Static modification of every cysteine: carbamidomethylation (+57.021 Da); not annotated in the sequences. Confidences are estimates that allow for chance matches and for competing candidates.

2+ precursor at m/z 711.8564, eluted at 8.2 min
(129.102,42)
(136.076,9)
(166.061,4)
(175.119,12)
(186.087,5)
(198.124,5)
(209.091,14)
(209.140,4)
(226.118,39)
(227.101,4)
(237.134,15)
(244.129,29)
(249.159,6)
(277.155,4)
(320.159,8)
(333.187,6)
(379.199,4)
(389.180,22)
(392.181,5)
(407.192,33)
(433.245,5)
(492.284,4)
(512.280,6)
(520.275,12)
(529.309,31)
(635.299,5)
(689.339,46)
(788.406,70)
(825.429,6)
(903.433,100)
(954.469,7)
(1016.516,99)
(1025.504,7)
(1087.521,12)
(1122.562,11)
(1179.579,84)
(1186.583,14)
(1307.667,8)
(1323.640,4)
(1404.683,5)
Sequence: DKYLDVCPVSAR
Est. probability: 0.99
Other candidates: none found
Mods: only the fixed ones; Formula: C61H99N17O20S; Error: +0.7 ppm; Explained intensity: 79%; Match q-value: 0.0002
Interpreted peaks: y1+ = 175.119, y3+ = 333.187, y5+ = 529.309, y6+ = 689.339, y7+ = 788.406, y8+ = 903.433, y9+ = 1016.516, y10+ = 1179.579, y11+ = 1307.667, b2+ = 244.129, b3+ = 407.192, b4+ = 520.275, b5+ = 635.299, y5-NH3+ = 512.280, b2-H2O+ = 226.118, b2-NH3+ = 227.101, b3-H2O+ = 389.180, a3+ = 379.199, a4+ = 492.284, YL-CO internal = 249.159, YL internal = 277.155, YLD internal = 392.181, immonium Y = 136.076

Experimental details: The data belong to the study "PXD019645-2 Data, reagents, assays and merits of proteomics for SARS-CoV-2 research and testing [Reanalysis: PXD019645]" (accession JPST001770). Protease used: trypsin. Tandem mass spectra were obtained on Orbitrap Fusion Lumos.